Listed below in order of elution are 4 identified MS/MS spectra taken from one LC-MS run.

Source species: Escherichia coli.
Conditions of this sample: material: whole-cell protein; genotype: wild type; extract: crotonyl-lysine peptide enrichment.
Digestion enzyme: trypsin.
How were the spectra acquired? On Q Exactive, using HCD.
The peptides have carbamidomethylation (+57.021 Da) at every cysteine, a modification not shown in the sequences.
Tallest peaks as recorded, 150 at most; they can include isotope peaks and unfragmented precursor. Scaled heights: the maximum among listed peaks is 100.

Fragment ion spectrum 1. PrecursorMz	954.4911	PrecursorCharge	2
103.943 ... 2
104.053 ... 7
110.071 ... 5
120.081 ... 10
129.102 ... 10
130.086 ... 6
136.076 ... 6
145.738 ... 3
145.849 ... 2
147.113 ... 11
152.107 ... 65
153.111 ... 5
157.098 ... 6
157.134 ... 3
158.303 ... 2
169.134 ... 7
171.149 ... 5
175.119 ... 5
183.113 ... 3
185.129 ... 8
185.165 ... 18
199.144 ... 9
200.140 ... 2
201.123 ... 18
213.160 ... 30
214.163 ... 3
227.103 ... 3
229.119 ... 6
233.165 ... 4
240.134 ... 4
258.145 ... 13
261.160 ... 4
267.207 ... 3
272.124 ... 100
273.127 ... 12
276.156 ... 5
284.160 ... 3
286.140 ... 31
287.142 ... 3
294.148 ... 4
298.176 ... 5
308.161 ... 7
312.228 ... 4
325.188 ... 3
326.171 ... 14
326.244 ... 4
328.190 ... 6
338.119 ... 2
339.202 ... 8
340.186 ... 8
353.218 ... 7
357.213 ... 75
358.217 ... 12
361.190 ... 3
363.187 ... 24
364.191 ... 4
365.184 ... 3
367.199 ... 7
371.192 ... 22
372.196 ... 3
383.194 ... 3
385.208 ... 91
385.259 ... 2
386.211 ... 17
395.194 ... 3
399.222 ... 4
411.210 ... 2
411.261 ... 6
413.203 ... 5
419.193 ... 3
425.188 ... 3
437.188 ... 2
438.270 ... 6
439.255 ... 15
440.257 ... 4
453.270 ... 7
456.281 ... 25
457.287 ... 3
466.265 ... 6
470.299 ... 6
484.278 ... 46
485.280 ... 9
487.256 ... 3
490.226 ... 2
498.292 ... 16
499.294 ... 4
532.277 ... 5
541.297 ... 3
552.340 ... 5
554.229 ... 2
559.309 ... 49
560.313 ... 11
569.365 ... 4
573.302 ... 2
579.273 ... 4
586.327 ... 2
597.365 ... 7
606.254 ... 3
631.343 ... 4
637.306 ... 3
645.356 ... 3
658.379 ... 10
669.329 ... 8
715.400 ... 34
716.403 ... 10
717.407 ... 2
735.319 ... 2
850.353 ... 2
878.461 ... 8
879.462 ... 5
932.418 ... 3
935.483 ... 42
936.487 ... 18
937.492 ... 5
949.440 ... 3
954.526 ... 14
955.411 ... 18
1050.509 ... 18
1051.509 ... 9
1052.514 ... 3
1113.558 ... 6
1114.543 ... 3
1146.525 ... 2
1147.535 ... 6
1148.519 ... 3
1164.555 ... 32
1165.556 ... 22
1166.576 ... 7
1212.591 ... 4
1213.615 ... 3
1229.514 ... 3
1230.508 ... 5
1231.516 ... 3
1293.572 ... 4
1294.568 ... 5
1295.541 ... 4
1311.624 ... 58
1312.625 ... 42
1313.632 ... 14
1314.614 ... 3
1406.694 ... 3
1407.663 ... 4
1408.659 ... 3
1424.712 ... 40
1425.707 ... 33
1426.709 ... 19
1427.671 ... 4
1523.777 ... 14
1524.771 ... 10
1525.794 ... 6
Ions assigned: 272.124 -> b(3); 385.208 -> b(4); 357.213 -> a(4); 1311.624 -> y(11); 559.309 -> y(4); 484.278 -> b(5); 1312.625 -> y(11) iso1; 935.483 -> y(8); 1424.712 -> y(12); 715.400 -> y(6); 1425.707 -> y(12) iso1; 1164.555 -> y(10); 286.140 -> internal-GDI; 213.160 -> internal-IV; 456.281 -> a(5); 363.187 -> y(3); 1165.556 -> y(10) iso1; 1426.709 -> y(12) iso2; 936.487 -> y(8) iso1; 201.123 -> internal-DI-CO; 185.165 -> internal-IV-CO; 1050.509 -> y(9); 386.211 -> b(4) iso1; 1313.632 -> y(11) iso2; 1523.777 -> y(13); 258.145 -> y(2)-H2O; 358.217 -> a(4) iso1; 273.127 -> b(3) iso1; 560.313 -> y(4) iso1; 147.113 -> y(1); 716.403 -> y(6) iso1; 1524.771 -> y(13) iso1; 658.379 -> y(5); 120.081 -> imm. F; 129.102 -> a(2); 1051.509 -> y(9) iso1; 485.280 -> b(5) iso1; 878.461 -> y(7); 353.218 -> internal-GVK(cr); 597.365 -> b(6); 367.199 -> b(4)-H2O; 229.119 -> internal-DI; 136.076 -> imm. Y; 157.098 -> b(2); 466.265 -> b(5)-H2O; 1147.535 -> y(10)-NH3; 130.086 -> y(1)-NH3; 328.190 -> internal-DIV; 276.156 -> y(2); 879.462 -> y(7) iso1; 413.203 -> internal-K(cr)SE; 937.492 -> y(8) iso2; 569.365 -> a(6); 326.244 -> internal-IVI; 261.160 -> internal-IF; 364.191 -> y(3) iso1; 233.165 -> internal-IF-CO; 1406.694 -> y(12)-H2O; 287.142 -> internal-GDI iso1; 1052.514 -> y(9) iso2; 457.287 -> a(5) iso1; 395.194 -> internal-K(cr)SE-H2O; 541.297 -> y(4)-H2O; 214.163 -> internal-IV iso1; 284.160 -> internal-K(cr)S; 717.407 -> y(6) iso2
Peptide: VGDIVIFNDGYGVK(cr)SEK (high, 99%)
Modified residues: crotonylation on K14
Precursor error: +0.0 ppm
Backbone bonds with an ion: 15 of 16
Protein's organism: Escherichia coli

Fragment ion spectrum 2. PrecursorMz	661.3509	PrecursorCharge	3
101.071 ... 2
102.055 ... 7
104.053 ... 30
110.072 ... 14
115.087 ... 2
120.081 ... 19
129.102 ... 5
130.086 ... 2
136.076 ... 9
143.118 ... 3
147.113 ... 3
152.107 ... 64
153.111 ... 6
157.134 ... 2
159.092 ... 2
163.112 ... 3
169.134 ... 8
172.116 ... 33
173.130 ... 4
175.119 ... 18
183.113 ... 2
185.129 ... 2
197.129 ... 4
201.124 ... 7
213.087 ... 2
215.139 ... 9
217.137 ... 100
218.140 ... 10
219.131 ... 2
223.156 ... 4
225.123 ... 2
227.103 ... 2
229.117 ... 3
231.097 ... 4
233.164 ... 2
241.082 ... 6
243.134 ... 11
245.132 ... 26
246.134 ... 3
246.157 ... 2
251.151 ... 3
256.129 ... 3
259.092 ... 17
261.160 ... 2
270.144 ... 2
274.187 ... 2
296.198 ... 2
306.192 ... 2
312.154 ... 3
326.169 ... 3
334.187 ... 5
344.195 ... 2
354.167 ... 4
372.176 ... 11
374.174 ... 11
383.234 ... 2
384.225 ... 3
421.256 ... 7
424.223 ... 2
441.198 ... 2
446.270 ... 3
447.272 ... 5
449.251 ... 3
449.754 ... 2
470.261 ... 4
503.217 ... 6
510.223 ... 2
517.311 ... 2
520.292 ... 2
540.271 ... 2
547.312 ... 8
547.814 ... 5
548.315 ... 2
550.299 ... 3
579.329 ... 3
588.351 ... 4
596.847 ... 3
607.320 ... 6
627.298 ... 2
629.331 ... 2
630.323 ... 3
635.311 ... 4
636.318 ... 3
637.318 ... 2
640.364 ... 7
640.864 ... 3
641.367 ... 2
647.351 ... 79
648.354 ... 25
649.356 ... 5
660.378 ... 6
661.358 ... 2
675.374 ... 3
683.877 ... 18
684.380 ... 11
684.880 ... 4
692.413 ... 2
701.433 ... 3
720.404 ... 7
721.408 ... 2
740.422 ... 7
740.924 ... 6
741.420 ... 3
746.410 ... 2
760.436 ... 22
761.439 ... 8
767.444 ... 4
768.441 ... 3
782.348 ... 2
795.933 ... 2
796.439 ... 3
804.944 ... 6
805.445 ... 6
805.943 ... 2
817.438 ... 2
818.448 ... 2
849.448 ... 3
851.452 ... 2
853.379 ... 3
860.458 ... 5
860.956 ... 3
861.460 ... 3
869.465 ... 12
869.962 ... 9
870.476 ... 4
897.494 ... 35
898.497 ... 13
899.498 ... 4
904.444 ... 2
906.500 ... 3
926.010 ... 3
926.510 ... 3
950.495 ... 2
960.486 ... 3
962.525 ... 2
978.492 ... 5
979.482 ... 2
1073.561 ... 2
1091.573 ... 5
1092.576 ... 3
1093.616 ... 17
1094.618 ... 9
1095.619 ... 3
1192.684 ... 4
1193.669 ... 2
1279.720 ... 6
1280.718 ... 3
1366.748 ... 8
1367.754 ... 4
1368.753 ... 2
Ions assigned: 217.137 -> a(2); 647.351 -> y(5); 897.494 -> y(7); 104.053 -> imm. M; 245.132 -> b(2); 648.354 -> y(5) iso1; 760.436 -> y(6); 120.081 -> imm. F; 175.119 -> y(1); 683.877 -> y(11)^2; 1093.616 -> y(8); 259.092 -> internal-EE; 110.072 -> imm. H; 898.497 -> y(7) iso1; 869.465 -> y(14)^2; 243.134 -> internal-LE; 684.380 -> y(11)^2 iso1; 374.174 -> b(3); 372.176 -> internal-LEE; 218.140 -> a(2) iso1; 869.962 -> y(14)^2 iso1; 215.139 -> internal-LE-CO; 1094.618 -> y(8) iso1; 547.312 -> y(8)^2; 761.439 -> y(6) iso1; 1366.748 -> y(11); 102.055 -> imm. E; 421.256 -> y(3); 740.422 -> y(12)^2; 640.364 -> y(10)^2; 201.124 -> internal-IS; 805.445 -> y(13)^2 iso1; 1279.720 -> y(10); 503.217 -> b(4); 740.924 -> y(12)^2 iso1; 804.944 -> y(13)^2; 241.082 -> internal-EE-H2O; 334.187 -> internal-K(cr)H; 860.458 -> y(14)-H2O^2; 447.272 -> internal-K(cr)HI; 649.356 -> y(5) iso2; 547.814 -> y(8)^2 iso1; 1192.684 -> y(9); 1367.754 -> y(11) iso1; 470.261 -> internal-SSVK(cr); 231.097 -> internal-EE-CO; 354.167 -> internal-LEE-H2O; 684.880 -> y(11)^2 iso2; 223.156 -> internal-HI-CO; 899.498 -> y(7) iso2; 173.130 -> internal-IS-CO; 640.864 -> y(10)^2 iso1; 860.956 -> y(14)-H2O^2 iso1; 449.251 -> y(7)^2; 861.460 -> y(14)-H2O^2 iso2; 741.420 -> y(12)^2 iso2; 596.847 -> y(9)^2; 926.010 -> y(15)^2; 251.151 -> internal-HI; 926.510 -> y(15)^2 iso1; 1095.619 -> y(8) iso2; 630.323 -> y(5)-NH3; 1280.718 -> y(10) iso1; 796.439 -> y(13)-H2O^2 iso1; 550.299 -> y(4); 246.134 -> b(2) iso1; 296.198 -> internal-VK(cr); 306.192 -> internal-K(cr)H-CO; 274.187 -> y(2); 183.113 -> internal-IS-H2O; 795.933 -> y(13)-H2O^2; 805.943 -> y(13)^2 iso2; 1368.753 -> y(11) iso2; 548.315 -> y(8)^2 iso2; 520.292 -> internal-SVK(cr)H; 641.367 -> y(10)^2 iso2; 449.754 -> y(7)^2 iso1; 227.103 -> internal-PE; 225.123 -> internal-LE-H2O
Peptide: MLEEISSVK(cr)HIPEFVR (high, 99%)
Modified residues: crotonylation on K9
Precursor error: -1.7 ppm
Backbone bonds with an ion: 15 of 15
Protein's organism: Escherichia coli

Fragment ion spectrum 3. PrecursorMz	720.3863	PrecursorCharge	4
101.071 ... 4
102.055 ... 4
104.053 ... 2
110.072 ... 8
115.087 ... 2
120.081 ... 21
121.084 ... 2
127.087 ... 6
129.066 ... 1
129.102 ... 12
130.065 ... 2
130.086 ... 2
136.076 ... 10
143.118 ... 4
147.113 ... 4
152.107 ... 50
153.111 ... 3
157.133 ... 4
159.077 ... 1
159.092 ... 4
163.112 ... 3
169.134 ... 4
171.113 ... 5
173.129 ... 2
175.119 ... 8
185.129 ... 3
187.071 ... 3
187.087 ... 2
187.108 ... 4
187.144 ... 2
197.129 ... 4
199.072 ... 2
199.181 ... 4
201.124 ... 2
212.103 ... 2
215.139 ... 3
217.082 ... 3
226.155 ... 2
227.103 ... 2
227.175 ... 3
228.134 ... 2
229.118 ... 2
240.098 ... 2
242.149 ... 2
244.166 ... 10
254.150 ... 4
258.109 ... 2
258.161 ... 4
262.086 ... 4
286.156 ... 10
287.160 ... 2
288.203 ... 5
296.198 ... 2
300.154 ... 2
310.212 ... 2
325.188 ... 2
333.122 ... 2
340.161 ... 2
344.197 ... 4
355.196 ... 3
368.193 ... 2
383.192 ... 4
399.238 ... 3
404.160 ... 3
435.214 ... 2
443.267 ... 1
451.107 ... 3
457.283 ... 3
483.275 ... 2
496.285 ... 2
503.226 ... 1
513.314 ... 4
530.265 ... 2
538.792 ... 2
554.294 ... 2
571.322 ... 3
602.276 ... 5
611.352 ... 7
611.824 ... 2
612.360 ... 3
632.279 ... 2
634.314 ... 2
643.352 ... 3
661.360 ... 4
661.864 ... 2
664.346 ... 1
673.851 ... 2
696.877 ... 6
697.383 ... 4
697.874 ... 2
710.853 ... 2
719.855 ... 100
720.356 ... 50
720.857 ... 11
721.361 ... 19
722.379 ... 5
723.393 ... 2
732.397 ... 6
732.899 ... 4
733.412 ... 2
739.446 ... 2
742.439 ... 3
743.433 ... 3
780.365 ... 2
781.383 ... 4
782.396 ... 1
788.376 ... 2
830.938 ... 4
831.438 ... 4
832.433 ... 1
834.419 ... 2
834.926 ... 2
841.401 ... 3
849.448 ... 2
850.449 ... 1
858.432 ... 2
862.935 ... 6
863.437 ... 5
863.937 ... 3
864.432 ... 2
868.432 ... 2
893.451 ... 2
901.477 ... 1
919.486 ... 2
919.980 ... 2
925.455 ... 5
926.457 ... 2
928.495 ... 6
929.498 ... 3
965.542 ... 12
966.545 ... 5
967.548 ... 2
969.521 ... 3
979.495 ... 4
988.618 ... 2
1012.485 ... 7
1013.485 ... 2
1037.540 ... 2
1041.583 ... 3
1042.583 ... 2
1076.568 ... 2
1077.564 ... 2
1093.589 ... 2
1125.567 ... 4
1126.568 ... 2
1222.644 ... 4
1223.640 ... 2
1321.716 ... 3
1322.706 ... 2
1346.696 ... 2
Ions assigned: 120.081 -> imm. F; 129.102 -> y(1)-H2O; 965.542 -> y(9); 244.166 -> y(2); 286.156 -> b(2); 611.352 -> y(6); 732.397 -> y(14)^2; 928.495 -> b(7); 862.935 -> y(17)^2; 696.877 -> y(13)^2; 966.545 -> y(9) iso1; 863.437 -> y(17)^2 iso1; 830.938 -> y(17)-CH4SO^2; 258.161 -> a(2); 101.071 -> imm. Q; 159.092 -> imm. W; 661.360 -> y(12)^2; 831.438 -> y(17)-CH4SO^2 iso1; 102.055 -> imm. E; 697.383 -> y(13)^2 iso1; 1222.644 -> y(11); 147.113 -> y(1); 262.086 -> internal-GGM(ox); 732.899 -> y(14)^2 iso1; 383.192 -> internal-K(cr)GE; 399.238 -> b(3); 355.196 -> y(3)-NH3; 929.498 -> b(7) iso1; 457.283 -> internal-IFK(cr); 612.360 -> y(6) iso1; 1041.583 -> b(8); 1321.716 -> y(12); 863.937 -> y(17)^2 iso2; 483.275 -> y(9)^2; 611.824 -> y(11)^2; 226.155 -> y(2)-H2O; 1223.640 -> y(11) iso1; 104.053 -> imm. M; 661.864 -> y(12)^2 iso1; 530.265 -> internal-FK(cr)GE; 538.792 -> y(10)-NH3^2; 967.548 -> y(9) iso2; 228.134 -> internal-LGG; 1076.568 -> y(10)-NH3; 242.149 -> internal-AAV; 333.122 -> internal-GGM(ox)A; 723.393 -> y(14)-H2O^2; 739.446 -> y(7); 121.084 -> imm. F iso1; 287.160 -> b(2) iso1; 300.154 -> internal-GEI; 368.193 -> internal-PAAQ; 919.486 -> y(18)^2; 130.086 -> y(1)-NH3; 1042.583 -> b(8) iso1; 834.926 -> y(16)^2 iso1; 834.419 -> y(16)^2; 1077.564 -> y(10)-NH3 iso1; 864.432 -> y(17)^2 iso3
Peptide: VWIFK(cr)GEILGGM(ox)AAVEQPEKPAAQPK (high, 99%)
Modified residues: crotonylation on K5 and oxidation on M12
Precursor error: +2.2 ppm
Backbone bonds with an ion: 15 of 25
Protein's organism: Escherichia coli

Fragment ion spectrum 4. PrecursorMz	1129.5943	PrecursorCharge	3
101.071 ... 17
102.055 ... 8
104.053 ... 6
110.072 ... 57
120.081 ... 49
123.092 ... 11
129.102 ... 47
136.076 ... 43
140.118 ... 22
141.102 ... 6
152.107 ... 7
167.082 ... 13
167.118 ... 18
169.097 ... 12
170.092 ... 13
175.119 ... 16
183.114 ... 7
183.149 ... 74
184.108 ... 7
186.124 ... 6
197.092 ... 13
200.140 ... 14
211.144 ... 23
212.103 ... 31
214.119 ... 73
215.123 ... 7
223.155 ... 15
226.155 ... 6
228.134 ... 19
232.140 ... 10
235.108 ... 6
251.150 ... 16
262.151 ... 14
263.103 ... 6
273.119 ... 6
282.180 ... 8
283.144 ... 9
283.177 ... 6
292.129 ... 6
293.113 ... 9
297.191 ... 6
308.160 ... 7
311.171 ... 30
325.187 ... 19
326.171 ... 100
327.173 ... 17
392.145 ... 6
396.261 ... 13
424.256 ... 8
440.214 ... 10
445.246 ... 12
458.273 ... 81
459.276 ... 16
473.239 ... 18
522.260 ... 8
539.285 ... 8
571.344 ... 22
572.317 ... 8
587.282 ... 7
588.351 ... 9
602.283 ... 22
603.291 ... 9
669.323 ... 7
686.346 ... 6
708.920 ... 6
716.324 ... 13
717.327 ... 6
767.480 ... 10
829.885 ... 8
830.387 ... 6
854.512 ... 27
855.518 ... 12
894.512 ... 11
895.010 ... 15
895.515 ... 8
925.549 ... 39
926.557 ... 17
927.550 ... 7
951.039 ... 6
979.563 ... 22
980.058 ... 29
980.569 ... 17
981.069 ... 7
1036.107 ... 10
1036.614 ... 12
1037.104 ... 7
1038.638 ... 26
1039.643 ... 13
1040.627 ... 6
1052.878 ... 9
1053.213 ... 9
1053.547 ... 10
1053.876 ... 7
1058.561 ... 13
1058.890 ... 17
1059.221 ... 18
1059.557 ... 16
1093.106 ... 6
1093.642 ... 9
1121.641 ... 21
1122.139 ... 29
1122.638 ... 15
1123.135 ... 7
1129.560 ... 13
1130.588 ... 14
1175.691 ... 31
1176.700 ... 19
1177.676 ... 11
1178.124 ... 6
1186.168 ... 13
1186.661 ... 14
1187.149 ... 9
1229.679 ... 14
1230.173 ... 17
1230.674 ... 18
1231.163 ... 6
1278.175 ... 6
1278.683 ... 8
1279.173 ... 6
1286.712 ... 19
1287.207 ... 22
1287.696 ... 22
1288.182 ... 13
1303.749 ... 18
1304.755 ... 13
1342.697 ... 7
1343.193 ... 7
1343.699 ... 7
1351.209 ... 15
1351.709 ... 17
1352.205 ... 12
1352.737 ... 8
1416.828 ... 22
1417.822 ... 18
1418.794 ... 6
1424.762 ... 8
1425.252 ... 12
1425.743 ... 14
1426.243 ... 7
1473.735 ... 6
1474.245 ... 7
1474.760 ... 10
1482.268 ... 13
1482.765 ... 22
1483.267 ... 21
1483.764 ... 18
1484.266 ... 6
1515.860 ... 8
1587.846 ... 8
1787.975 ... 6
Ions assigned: 326.171 -> internal-PID; 458.273 -> y(4); 183.149 -> internal-PI-CO; 214.119 -> b(2); 110.072 -> imm. H; 120.081 -> imm. F; 925.549 -> y(8); 212.103 -> internal-NP; 1175.691 -> y(10); 311.171 -> b(3); 980.058 -> y(18)^2 iso1; 1122.139 -> y(21)^2 iso1; 854.512 -> y(7); 1038.638 -> y(9); 211.144 -> internal-PI; 1416.828 -> y(12); 1482.765 -> y(27)^2 iso1; 979.563 -> y(18)^2; 602.283 -> internal-PIDFE; 1287.207 -> y(24)^2 iso1; 1121.641 -> y(21)^2; 1483.267 -> y(27)^2 iso2; 1176.700 -> y(10) iso1; 325.187 -> internal-NPI; 1286.712 -> y(24)^2; 228.134 -> internal-NL; 1059.221 -> y(29)^3 iso2; 1483.764 -> y(27)^2 iso3; 1417.822 -> y(12) iso1; 1230.674 -> y(23)^2 iso2; 1303.749 -> y(11); 473.239 -> internal-PIDF; 101.071 -> imm. Q; 926.557 -> y(8) iso1; 1058.890 -> y(29)^3 iso1; 1230.173 -> y(23)^2 iso1; 327.173 -> internal-PID iso1; 1351.709 -> y(25)^2 iso1; 251.150 -> internal-HL; 1059.557 -> y(29)^3 iso3; 459.276 -> y(4) iso1; 175.119 -> y(1); 1122.638 -> y(21)^2 iso2; 895.010 -> y(16)^2 iso1; 1351.209 -> y(25)^2; 223.155 -> internal-HL-CO; 200.140 -> internal-NL-CO; 1229.679 -> y(23)^2; 1186.661 -> y(22)^2 iso1; 262.151 -> y(2); 1425.743 -> y(26)^2 iso2; 1186.168 -> y(22)^2; 1482.268 -> y(27)^2; 197.092 -> b(2)-NH3; 716.324 -> internal-PIDFEN; 396.261 -> a(4); 1039.643 -> y(9) iso1; 1304.755 -> y(11) iso1; 1058.561 -> y(29)^3; 1352.205 -> y(25)^2 iso2; 1425.252 -> y(26)^2 iso1; 855.518 -> y(7) iso1; 1036.614 -> y(19)^2 iso1; 894.512 -> y(16)^2; 1036.107 -> y(19)^2; 440.214 -> internal-NPID; 767.480 -> y(6); 588.351 -> y(10)^2; 603.291 -> internal-PIDFE iso1; 424.256 -> b(4); 102.055 -> imm. E; 1278.683 -> y(24)-NH3^2 iso1; 1424.762 -> y(26)^2; 522.260 -> b(5)-NH3; 539.285 -> b(5); 895.515 -> y(16)^2 iso2; 1342.697 -> y(25)-NH3^2; 1343.193 -> y(25)-NH3^2 iso1; 1123.135 -> y(21)^2 iso3; 184.108 -> internal-NP-CO; 1426.243 -> y(26)^2 iso3; 1343.699 -> y(25)-NH3^2 iso2; 215.123 -> b(2) iso1; 669.323 -> b(6)-NH3; 186.124 -> a(2); 1278.175 -> y(24)-NH3^2; 392.145 -> internal-DFE; 235.108 -> internal-DF-CO; 708.920 -> y(12)^2; 283.177 -> a(3); 717.327 -> internal-PIDFEN iso1; 1279.173 -> y(24)-NH3^2 iso2; 273.119 -> internal-SNA; 263.103 -> internal-DF; 686.346 -> b(6)
Peptide: VNPIDFENSEGNLGLSNAVLQHLASK(cr)LPVSR (high, 99%)
Modified residues: crotonylation on K26
Precursor error: -0.6 ppm
Backbone bonds with an ion: 22 of 30
Protein's organism: Escherichia coli